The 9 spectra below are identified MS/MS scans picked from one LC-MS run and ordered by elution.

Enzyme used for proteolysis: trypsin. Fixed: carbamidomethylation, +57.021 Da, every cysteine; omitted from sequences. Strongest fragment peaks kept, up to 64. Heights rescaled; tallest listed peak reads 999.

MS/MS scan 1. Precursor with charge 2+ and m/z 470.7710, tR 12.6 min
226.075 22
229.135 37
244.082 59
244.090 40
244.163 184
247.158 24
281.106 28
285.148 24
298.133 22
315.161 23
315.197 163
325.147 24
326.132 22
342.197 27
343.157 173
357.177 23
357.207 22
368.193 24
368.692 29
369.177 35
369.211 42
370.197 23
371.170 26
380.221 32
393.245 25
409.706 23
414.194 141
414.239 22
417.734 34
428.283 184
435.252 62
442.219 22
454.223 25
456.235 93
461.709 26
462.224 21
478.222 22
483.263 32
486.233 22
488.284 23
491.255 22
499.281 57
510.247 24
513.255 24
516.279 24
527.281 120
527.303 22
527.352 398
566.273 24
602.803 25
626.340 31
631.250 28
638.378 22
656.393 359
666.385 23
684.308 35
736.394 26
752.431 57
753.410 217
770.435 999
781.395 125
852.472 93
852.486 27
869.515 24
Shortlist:
#1 AVNEVIAPK [0.99]
Bonds covered: 7 of 8
Precursor neutral mass: 939.527 Da
Ions assigned:
244.090: internal NE
244.163: y2
315.197: y3
325.147: internal VNE-H2O
342.197: internal EVI
343.157: internal VNE
414.194: b4
428.283: y4
435.252: y8(2+)
513.255: b5
527.352: y5
626.340: b6
638.378: y6-H2O
656.393: y6
752.431: y7-H2O
753.410: y7-NH3
770.435: y7
852.486: y8-NH3

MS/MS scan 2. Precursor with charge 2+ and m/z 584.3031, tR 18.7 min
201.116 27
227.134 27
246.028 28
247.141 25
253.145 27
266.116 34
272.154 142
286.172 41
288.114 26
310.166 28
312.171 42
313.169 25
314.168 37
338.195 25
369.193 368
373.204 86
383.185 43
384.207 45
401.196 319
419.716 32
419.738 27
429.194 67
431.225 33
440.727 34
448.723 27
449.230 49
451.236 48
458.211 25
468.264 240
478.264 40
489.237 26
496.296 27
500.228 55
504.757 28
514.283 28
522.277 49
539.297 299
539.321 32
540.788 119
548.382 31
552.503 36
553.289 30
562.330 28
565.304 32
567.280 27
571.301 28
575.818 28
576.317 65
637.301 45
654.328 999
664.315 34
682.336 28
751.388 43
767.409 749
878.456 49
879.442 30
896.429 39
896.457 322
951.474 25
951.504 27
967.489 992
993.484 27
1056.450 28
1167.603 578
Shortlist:
#1 SLAEIDAVGHR [0.99]
Bonds covered: 10 of 10
Precursor neutral mass: 1166.592 Da
Ions assigned:
272.154: b3
312.171: y2
314.168: internal LAE
369.193: y3
373.204: a4
383.185: b4-H2O
384.207: y7(2+)
401.196: b4
429.194: internal AEID
448.723: y8(2+)
451.236: y4-NH3
468.264: y4
514.283: b5
522.277: y5-NH3
539.297: y5
540.788: y10(2+)
637.301: y6-NH3
654.328: y6
682.336: b7-H2O
767.409: y7
878.456: y8-H2O
896.457: y8
967.489: y9
993.484: b10
1167.603: parent

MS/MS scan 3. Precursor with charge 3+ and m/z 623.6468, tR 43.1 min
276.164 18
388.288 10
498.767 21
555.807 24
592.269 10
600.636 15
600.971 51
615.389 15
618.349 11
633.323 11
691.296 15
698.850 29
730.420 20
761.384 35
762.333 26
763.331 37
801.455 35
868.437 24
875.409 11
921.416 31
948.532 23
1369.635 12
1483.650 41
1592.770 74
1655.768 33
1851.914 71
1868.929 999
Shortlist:
#1 RLFVVDAFCGANKDTR [0.90]
Bonds covered: 7 of 15
Precursor neutral mass: 1867.919 Da
Ions assigned:
276.164: y2
615.389: b5
633.323: y5
730.420: b6
761.384: y7
801.455: b7
921.416: y8
948.532: b8
1868.929: parent

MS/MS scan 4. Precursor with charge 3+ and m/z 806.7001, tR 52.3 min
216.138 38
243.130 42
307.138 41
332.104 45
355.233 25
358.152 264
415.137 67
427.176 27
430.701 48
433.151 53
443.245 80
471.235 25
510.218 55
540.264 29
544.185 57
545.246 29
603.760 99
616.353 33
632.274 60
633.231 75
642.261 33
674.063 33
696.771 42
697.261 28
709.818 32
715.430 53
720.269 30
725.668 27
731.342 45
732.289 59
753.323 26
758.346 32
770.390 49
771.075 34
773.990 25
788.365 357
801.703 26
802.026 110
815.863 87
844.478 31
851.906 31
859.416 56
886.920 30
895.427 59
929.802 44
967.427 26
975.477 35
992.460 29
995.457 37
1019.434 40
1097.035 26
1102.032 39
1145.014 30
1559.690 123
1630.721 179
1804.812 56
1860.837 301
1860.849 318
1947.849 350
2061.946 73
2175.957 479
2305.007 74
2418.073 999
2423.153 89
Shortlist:
#1 IEDISGFTHGVGWCAPQQGACK [0.90]
Bonds covered: 11 of 21
Precursor neutral mass: 2417.078 Da
Ions assigned:
243.130: b2
307.138: y2
358.152: b3
443.245: a4
471.235: b4
510.218: y9(2+)
540.264: b5-H2O
642.261: internal PQQGAC
709.818: y13(2+)
788.365: y7
815.863: b15(2+)
859.416: y8
992.460: b18(2+)
1019.434: y9
1559.690: b14
1630.721: b15
1860.837: y17
1947.849: y18
2175.957: y20
2305.007: y21
2418.073: parent

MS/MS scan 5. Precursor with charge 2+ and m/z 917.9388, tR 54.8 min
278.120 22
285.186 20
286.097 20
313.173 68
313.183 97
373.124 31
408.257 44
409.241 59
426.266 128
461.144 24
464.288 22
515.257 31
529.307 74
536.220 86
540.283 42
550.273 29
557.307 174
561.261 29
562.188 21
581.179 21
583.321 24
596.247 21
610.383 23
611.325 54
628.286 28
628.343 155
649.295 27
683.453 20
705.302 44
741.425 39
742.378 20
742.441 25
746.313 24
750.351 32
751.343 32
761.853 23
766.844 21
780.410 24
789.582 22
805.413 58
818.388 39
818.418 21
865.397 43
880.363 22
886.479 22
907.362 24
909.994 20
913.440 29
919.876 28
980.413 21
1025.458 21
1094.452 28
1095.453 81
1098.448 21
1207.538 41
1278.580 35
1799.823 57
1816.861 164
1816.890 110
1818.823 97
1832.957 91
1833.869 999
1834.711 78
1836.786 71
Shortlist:
#1 QAILMAIDNDTICNSR [0.99]
Bonds covered: 10 of 15
Precursor neutral mass: 1833.863 Da
Ions assigned:
285.186: a3
313.183: b3
408.257: b4-H2O
409.241: b4-NH3
426.266: b4
536.220: y4
540.283: b5-NH3
557.307: b5
611.325: b6-NH3
628.343: b6
649.295: y5
705.302: y12(2+)
741.425: b7
750.351: y6
761.853: y13(2+)
818.388: y14(2+)
865.397: y7
1094.452: y9
1207.538: y10
1278.580: y11

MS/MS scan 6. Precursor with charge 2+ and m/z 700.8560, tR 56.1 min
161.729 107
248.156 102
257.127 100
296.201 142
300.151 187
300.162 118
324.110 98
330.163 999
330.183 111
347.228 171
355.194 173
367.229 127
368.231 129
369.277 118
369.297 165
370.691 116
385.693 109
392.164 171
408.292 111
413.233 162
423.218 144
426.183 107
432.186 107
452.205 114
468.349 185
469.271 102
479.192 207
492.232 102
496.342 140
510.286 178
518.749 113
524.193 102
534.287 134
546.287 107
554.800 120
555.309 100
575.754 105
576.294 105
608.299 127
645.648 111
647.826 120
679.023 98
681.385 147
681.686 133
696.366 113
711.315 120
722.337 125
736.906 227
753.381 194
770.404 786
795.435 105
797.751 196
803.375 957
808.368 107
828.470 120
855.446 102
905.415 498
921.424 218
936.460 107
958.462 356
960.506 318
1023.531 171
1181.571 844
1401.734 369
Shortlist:
#1 SIEIGMPYYVTK [0.99]
Bonds covered: 6 of 11
Precursor neutral mass: 1399.697 Da
Ions assigned:
248.156: y2
300.151: internal EIG
330.163: b3
347.228: y3
413.233: internal IEIG
510.286: y4
753.381: y6-NH3
770.404: y6
958.462: y8

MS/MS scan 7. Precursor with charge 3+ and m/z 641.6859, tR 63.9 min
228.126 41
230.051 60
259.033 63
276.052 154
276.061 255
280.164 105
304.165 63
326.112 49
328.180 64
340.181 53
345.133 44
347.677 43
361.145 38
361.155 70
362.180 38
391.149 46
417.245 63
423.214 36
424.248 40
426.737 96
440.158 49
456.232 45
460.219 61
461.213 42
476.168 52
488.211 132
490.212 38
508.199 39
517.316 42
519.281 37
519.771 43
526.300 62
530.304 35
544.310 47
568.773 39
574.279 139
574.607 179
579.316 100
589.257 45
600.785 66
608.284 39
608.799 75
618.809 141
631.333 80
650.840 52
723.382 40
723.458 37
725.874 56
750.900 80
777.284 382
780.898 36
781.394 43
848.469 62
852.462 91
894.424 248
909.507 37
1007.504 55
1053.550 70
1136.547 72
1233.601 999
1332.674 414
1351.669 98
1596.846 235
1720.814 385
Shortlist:
#1 INVPTVFVSGGPMLAGHVK [0.90]
Bonds covered: 6 of 18
Precursor neutral mass: 1922.036 Da
Ions assigned:
424.248: b4
426.737: y8(2+)
848.469: y17(2+)
852.462: y8
909.507: y9
1053.550: y11
1596.846: y16

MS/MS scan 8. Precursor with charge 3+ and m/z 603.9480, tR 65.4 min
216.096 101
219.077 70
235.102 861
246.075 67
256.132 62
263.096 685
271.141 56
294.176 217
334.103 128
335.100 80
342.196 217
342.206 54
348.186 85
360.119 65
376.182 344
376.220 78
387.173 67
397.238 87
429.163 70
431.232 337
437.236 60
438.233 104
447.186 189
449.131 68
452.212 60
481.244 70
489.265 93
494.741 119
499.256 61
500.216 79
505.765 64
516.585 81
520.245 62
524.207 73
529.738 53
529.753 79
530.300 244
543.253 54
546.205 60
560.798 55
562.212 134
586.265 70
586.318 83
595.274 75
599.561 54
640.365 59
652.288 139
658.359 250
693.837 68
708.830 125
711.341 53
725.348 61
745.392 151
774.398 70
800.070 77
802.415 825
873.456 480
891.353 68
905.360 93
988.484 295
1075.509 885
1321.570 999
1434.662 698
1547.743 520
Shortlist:
#1 DFLLDMSDAGAQVH[Oxidation]FK [0.95]
#2 DFLLDM[Oxidation]SDAGAQVHFK [0.05]
Bonds covered: 9 of 15
Precursor neutral mass: 1808.822 Da
Ions assigned, assuming the first:
219.077: internal MS
235.102: a2
263.096: b2
294.176: y2
334.103: internal DMS
348.186: a3
376.182: b3
437.236: y8(2+)
447.186: internal LDMS
449.131: internal DMSD
489.265: b4
494.741: y9(2+)
516.585: y14(3+)
529.753: y10-NH3(2+)
595.274: y11-NH3(2+)
652.288: y12-H2O(2+)
708.830: y13-H2O(2+)
745.392: y6
802.415: y7
873.456: y8
988.484: y9
1075.509: y10
1321.570: y12
1434.662: y13
1547.743: y14

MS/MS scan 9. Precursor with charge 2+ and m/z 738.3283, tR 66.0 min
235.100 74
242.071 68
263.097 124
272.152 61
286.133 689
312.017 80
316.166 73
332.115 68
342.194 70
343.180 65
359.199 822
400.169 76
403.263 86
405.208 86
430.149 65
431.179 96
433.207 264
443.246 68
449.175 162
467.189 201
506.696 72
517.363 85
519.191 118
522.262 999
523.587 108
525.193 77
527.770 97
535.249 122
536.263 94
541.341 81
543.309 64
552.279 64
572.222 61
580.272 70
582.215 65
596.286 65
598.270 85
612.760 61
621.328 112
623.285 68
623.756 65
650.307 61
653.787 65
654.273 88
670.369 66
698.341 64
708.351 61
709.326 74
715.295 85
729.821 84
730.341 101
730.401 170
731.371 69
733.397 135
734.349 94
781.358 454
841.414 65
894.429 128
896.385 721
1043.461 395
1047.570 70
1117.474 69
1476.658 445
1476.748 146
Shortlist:
#1 GIDFFDCVYPSR [0.99]
Bonds covered: 7 of 11
Precursor neutral mass: 1474.642 Da
Ions assigned:
286.133: b3
359.199: y3
405.208: a4
433.207: b4
522.262: y4
525.193: internal DFFD
552.279: a5
580.272: b5
621.328: y5
729.821: parent-NH3(2+)
781.358: y6
896.385: y7
1043.461: y8